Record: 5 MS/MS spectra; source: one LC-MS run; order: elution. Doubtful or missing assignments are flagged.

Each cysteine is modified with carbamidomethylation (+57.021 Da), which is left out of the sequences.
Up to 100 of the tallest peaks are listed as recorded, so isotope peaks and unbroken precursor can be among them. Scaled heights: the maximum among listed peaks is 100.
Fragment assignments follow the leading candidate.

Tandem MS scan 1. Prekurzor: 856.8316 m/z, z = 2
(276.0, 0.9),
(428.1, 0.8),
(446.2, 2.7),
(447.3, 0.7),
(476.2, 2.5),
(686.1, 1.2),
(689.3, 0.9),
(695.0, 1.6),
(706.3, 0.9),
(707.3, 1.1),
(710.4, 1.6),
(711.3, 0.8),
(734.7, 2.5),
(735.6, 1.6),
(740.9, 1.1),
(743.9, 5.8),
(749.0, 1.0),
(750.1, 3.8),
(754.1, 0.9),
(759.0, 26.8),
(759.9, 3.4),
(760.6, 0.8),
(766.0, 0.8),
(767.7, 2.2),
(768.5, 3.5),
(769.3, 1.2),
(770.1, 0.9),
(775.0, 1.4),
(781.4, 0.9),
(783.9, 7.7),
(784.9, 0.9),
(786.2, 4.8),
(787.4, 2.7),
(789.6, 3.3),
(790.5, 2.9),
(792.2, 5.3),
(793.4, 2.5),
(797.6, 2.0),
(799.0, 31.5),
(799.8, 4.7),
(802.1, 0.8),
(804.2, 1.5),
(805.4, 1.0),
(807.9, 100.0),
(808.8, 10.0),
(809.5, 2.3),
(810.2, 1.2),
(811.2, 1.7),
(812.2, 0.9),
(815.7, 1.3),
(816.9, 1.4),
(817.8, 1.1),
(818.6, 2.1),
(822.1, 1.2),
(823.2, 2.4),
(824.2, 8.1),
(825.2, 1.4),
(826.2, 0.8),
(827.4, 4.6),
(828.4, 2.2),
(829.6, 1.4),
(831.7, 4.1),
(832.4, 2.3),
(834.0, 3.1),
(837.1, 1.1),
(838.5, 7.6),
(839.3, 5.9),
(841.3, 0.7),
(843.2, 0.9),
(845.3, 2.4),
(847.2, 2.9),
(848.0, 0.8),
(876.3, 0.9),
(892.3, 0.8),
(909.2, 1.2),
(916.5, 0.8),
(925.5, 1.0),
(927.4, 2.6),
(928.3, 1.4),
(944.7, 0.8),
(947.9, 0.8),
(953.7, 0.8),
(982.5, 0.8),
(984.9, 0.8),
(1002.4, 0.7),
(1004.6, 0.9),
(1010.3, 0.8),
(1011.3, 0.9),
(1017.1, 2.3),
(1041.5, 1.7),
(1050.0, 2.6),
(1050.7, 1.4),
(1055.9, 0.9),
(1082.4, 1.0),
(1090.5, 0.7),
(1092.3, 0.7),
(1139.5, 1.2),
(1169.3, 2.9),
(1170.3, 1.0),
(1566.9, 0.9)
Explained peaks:
- y4, 446.2
- y4 isotope, 447.3
- b4-H3PO4, 476.2
- b13-H3PO4++, 734.7
- b6, 786.2
- p-H3PO4++, 807.9
- y8, 927.4
- y8 isotope, 928.3
- b9-H3PO4, 1002.4
- b10-H3PO4, 1169.3
- b10-H3PO4 isotope, 1170.3
Best match: RSYS[Phospho]PDGKES[Phospho]PSDK
Probability correct: 0.70
Also possible: RS[Phospho]YSPDGKES[Phospho]PSDK (confidence 0.15)
These differ only in where the modification sits.

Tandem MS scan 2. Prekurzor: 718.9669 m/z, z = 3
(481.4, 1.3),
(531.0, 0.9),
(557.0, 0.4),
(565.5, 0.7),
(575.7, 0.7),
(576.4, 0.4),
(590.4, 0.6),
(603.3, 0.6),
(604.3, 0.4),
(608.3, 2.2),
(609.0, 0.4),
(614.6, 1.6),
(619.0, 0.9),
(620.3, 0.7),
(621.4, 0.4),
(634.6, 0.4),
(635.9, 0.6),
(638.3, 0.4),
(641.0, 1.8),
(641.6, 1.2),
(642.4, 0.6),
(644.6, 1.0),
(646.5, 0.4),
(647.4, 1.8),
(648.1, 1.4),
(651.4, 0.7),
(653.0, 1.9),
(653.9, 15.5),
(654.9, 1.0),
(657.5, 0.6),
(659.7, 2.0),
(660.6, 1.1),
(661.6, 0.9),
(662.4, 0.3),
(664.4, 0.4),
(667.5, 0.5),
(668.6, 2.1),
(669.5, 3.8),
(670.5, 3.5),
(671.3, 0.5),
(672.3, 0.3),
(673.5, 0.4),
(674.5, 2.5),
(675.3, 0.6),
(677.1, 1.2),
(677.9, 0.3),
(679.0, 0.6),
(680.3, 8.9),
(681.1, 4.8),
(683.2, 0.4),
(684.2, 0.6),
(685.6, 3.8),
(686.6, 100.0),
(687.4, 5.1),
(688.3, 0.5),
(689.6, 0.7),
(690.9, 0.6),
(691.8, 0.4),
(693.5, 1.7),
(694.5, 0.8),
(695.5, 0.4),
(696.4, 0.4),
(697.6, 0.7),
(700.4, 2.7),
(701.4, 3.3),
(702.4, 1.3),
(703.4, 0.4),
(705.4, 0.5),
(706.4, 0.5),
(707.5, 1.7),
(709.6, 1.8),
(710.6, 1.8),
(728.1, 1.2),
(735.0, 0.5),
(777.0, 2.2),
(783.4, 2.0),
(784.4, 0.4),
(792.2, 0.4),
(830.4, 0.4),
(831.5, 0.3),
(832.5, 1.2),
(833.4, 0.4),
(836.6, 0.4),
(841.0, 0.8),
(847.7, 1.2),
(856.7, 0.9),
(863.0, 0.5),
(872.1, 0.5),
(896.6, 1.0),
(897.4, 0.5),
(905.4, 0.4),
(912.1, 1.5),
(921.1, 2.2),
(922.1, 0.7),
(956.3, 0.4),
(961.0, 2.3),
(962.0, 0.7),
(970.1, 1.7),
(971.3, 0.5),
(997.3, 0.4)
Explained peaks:
- p-H3PO4+++, 686.6
- y13++, 777.0
- y16-H3PO4++, 921.1
- y16-H2O++, 961.0
Best match: SEEEQS[Phospho]SAS[Phospho]VKKDETNVK
Probability correct: 0.35
Also possible: SEEEQS[Phospho]S[Phospho]ASVKKDETNVK (confidence 0.25); SEEEQSS[Phospho]AS[Phospho]VKKDETNVK (confidence 0.10); SEEEQS[Phospho]SASVKKDET[Phospho]NVK (confidence 0.10)
These differ only in where the modification sits.

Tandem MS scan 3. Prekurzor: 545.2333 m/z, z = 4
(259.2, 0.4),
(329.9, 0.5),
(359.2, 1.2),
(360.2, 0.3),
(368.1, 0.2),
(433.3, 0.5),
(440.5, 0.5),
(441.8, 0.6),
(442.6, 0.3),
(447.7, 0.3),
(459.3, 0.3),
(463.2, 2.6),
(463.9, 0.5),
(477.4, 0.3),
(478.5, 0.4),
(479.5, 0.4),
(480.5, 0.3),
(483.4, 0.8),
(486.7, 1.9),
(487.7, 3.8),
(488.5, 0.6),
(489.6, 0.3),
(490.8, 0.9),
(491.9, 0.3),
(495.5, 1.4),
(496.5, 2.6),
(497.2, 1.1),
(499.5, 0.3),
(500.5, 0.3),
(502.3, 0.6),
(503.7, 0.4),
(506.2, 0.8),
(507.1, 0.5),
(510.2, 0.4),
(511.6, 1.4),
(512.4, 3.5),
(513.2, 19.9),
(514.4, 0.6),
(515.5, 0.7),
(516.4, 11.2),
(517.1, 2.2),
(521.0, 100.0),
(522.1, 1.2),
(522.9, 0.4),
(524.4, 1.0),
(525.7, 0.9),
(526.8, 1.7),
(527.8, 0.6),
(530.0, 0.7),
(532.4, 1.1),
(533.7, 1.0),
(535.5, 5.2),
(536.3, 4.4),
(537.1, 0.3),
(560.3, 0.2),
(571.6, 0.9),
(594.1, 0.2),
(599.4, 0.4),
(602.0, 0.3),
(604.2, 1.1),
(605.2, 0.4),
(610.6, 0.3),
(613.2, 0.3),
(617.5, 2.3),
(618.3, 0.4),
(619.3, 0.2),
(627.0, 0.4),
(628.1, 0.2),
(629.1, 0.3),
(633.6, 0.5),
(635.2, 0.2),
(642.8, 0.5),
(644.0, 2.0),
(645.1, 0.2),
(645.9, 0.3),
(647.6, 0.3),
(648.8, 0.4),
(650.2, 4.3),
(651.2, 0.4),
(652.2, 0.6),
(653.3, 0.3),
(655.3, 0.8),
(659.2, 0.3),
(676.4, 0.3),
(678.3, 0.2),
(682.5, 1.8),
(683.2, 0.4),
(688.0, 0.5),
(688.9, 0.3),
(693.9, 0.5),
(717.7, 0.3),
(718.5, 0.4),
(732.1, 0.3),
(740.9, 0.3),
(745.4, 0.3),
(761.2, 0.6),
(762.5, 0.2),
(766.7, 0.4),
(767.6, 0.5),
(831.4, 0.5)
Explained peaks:
- p-H3PO4++++, 521.0
- y16-H3PO4+++, 617.5
- y16+++, 650.2
Best match: VMHTQCHST[Phospho]PDSAEDVRK
Probability correct: 0.35
Also possible: VMHTQCHS[Phospho]TPDSAEDVRK (confidence 0.20); VMHTQCHSTPDS[Phospho]AEDVRK (confidence 0.15); VMHT[Phospho]QCHSTPDSAEDVRK (confidence 0.15)
These differ only in where the modification sits.
Source protein: Alpha-2-HS-glycoprotein (Ahsg, P29699)

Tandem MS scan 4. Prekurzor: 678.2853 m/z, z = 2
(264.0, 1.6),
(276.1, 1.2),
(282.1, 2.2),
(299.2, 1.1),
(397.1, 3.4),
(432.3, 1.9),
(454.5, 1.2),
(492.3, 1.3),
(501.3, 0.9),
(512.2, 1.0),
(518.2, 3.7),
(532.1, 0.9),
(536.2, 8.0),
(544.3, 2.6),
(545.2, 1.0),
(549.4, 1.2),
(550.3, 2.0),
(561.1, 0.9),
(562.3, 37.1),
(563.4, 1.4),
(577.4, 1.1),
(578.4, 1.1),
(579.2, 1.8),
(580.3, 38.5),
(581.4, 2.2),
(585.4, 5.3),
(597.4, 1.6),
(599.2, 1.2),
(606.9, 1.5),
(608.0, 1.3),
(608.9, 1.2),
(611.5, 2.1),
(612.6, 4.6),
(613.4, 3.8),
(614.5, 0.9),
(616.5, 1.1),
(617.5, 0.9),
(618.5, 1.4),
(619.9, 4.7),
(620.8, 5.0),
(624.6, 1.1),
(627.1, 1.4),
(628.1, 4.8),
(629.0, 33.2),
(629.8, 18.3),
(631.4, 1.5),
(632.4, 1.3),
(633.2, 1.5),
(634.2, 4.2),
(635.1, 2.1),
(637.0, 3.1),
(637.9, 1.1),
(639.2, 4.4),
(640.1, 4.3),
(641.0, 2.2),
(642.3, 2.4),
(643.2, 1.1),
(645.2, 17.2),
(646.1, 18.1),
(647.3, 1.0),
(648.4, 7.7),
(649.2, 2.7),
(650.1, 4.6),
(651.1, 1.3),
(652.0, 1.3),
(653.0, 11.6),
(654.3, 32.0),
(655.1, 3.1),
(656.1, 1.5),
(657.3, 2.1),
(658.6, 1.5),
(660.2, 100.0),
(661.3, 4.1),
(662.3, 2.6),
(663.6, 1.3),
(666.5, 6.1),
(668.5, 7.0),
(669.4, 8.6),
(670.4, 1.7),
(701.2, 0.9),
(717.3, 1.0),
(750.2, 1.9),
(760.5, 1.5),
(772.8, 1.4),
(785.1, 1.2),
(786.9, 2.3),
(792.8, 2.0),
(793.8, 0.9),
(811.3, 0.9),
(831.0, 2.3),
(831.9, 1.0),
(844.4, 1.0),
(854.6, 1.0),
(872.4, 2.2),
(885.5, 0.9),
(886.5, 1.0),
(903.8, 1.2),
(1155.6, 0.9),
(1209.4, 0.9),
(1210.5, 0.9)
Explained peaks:
- p-H2O++, 669.4
Best match: QFEEDSQSEEK
Probability correct: 0.90
Chemical formula: C55H82N14O26; Calculated mass: 1354.5525 Da; Intensity explained: 2%; Bonds covered: 0 of 10; Source protein: Centrosomal protein of 70 kDa (Cep70, Q6IQY5)

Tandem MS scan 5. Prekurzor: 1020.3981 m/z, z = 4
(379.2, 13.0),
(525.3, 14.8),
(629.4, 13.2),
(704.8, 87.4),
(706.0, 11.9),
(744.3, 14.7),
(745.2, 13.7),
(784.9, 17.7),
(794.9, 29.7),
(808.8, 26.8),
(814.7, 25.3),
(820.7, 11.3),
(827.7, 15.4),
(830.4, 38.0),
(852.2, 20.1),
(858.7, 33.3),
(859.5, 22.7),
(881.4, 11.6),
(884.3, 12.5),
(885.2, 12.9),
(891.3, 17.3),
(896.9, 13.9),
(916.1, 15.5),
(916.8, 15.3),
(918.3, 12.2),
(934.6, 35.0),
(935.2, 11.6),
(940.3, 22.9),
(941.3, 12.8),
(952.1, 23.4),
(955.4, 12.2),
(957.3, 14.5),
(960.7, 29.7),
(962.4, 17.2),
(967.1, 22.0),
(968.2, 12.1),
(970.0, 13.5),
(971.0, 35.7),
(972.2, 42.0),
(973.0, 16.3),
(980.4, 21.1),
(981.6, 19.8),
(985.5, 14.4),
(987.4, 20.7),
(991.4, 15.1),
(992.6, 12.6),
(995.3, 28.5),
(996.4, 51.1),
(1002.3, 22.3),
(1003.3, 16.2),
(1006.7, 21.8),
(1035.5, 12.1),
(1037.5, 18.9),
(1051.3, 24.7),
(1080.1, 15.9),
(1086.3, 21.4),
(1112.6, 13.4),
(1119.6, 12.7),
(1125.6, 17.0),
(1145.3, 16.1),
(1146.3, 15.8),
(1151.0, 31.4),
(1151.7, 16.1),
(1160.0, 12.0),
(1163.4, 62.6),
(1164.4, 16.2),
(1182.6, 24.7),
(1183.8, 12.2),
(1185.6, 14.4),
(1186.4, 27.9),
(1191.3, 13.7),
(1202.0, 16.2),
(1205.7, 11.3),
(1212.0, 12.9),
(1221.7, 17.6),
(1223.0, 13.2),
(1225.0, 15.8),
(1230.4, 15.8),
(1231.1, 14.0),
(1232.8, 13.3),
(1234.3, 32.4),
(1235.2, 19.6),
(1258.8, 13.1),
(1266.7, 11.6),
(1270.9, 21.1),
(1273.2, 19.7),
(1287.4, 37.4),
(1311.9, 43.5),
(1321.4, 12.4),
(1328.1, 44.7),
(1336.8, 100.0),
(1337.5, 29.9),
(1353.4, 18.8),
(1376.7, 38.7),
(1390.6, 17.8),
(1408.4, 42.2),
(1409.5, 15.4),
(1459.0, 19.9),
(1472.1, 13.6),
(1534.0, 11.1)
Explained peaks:
- y3, 379.2
- b6, 629.4
- b7, 744.3
- y15++, 830.4
- b10, 1035.5
- y9, 1051.3
- y22++, 1160.0
- b12, 1163.4
- b12 isotope, 1164.4
- b27++, 1287.4
- y12, 1390.6
- b30-H3PO4++, 1408.4
Best match: DAEEALDSFGGAPLDNSADDADADGPGDS[Phospho]GDGEDELEMTK
Probability correct: 0.70
Also possible: DAEEALDSFGGAPLDNS[Phospho]ADDADADGPGDSGDGEDELEMTK (confidence 0.15)
These differ only in where the modification sits.
Source protein: Voltage-gated potassium channel KCNC1 (Kcnc1, P15388)

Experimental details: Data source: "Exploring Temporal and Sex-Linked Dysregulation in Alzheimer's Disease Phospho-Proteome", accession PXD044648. Species: Mus musculus. The sample: material: hippocampus; time: 9 months of age; extract: TiO2-enriched phosphopeptides. Proteolysis: trypsin. How were the spectra acquired? On LTQ Orbitrap Elite, using CID. Expect fragment mass errors of up to 0.5 m/z.